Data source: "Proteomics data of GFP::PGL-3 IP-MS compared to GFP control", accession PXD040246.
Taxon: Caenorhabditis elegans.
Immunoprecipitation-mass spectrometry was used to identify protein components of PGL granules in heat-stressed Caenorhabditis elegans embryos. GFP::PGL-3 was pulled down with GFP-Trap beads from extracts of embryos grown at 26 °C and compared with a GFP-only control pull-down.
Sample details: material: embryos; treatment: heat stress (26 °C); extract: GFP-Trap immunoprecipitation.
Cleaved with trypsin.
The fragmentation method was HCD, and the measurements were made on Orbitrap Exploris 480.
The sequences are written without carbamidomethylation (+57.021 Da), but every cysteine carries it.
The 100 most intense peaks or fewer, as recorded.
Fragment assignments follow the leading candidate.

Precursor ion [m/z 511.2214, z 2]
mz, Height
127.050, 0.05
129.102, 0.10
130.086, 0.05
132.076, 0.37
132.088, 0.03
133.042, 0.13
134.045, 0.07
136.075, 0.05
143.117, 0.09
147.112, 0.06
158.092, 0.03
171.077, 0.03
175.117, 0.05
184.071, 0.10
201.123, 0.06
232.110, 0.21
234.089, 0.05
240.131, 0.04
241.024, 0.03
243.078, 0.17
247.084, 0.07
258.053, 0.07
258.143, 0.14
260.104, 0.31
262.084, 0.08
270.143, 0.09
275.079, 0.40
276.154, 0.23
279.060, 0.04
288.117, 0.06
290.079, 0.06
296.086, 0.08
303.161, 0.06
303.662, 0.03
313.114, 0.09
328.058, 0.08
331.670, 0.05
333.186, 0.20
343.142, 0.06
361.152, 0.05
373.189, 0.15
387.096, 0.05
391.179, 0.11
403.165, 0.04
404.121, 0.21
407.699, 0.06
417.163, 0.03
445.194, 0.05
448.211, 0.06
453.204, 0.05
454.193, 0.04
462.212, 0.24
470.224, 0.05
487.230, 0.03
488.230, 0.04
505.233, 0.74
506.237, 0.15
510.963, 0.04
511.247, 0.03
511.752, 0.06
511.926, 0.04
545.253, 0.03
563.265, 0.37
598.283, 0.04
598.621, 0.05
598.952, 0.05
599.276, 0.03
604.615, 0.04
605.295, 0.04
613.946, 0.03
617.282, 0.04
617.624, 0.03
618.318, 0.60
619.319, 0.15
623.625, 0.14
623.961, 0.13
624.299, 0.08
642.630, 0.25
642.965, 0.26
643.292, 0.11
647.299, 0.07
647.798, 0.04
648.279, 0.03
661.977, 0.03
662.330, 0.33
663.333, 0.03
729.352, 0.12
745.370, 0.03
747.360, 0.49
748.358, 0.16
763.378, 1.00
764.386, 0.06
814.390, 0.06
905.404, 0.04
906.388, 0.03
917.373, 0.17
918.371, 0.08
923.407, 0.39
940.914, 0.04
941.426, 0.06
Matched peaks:
y1 175.12
y3 333.19
y4 448.21
y5 505.23
y6 618.32
y7 747.36
y8²⁺ 454.19
b2 275.08
b3 404.12
y1-NH3 158.09
y7-H2O 729.35
y8-H2O²⁺ 445.19
b2-NH3 258.05
b3-NH3 387.10
a2 247.08
internal CEI 403.17
Imm-C(cam) 133.04
y5 13C 506.24
y6 13C 619.32
y7 13C 748.36
Proposed peptide: NCEIGDASR
Confidence: secure
Calculated mass: 1020.4295 Da
Share of listed intensity explained: 32%
Bond coverage: 7 of 8